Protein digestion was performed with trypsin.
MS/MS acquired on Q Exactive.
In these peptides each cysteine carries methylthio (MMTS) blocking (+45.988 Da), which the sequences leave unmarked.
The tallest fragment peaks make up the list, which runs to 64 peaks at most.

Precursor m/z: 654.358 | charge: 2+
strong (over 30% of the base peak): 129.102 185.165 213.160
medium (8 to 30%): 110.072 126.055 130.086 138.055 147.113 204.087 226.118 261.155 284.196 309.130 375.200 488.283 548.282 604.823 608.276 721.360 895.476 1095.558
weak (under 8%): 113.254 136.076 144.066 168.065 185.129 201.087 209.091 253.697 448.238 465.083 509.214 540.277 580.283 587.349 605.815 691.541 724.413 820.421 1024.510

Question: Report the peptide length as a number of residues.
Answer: Length: 12 residues.

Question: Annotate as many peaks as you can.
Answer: y1 = 147.113; y2 = 261.155; y3 = 375.200; y4 = 488.283; y5 = 587.349; y6 = 724.413; y8 = 895.476; y8²⁺ = 448.238; y9 = 1024.510; y10 = 1095.558; y10²⁺ = 548.282; y11²⁺ = 604.823; b2 = 213.160; b3 = 284.196; b7 = 721.360; b8 = 820.421; y1-H2O = 129.102; y1-NH3 = 130.086; a2 = 185.165; int IA = 185.129; int AE = 201.087; int GNH = 309.130; Imm-H = 110.072

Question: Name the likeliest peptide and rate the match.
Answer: VIAEGNHVINNK 99%

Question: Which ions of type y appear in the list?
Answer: y1, y2, y3, y4, y5, y6, y8, y9, y10 and y11.